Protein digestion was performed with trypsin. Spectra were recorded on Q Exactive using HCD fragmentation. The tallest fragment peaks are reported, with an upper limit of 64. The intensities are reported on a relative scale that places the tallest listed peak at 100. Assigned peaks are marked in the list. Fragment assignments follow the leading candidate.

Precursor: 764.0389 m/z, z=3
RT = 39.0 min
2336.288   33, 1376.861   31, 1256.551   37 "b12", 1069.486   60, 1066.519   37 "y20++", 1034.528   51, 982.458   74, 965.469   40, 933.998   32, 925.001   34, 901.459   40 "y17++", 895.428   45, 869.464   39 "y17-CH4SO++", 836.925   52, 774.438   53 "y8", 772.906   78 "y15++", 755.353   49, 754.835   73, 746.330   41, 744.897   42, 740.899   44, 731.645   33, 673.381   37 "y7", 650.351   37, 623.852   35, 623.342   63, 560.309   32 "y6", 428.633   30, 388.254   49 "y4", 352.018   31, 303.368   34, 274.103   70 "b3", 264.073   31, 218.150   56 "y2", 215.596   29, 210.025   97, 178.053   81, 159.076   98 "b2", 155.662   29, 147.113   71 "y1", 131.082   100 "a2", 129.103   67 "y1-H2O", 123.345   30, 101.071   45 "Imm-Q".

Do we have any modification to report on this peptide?
Modified: yes (oxidation on M14).

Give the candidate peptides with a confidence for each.
SADSQEQGRPAEIM[+15.9949]TIGDAVAK
How sure: high